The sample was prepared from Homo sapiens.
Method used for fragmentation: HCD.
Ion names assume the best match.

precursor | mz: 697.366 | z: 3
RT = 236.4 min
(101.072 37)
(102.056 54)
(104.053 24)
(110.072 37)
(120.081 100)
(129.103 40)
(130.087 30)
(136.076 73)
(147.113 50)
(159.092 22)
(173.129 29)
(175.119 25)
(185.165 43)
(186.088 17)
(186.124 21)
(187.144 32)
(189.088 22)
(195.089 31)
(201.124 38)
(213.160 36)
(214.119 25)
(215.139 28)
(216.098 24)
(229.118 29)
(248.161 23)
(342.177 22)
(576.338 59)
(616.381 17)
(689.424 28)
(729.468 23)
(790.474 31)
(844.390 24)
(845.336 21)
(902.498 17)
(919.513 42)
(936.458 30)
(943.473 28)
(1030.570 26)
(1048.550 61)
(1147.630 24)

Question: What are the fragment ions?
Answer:
  147.113 y1
  248.161 y2
  576.338 y5
  689.424 y6
  790.474 y7
  919.513 y8
  1048.550 y9
  1147.630 y10
  214.119 b2
  342.177 b3
  844.390 b7
  943.473 b8
  129.103 y1-H2O
  130.087 y1-NH3
  902.498 y8-NH3
  186.124 a2
  101.072 Q immonium
  102.056 E immonium
  159.092 W immonium

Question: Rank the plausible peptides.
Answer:
1. VNQWTTNVVEQ[Deamidated]TLSQLTK (confident)

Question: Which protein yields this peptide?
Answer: Dynein light chain Tctex-type 1 (DYNLT1, P63172), residues 39 to 56.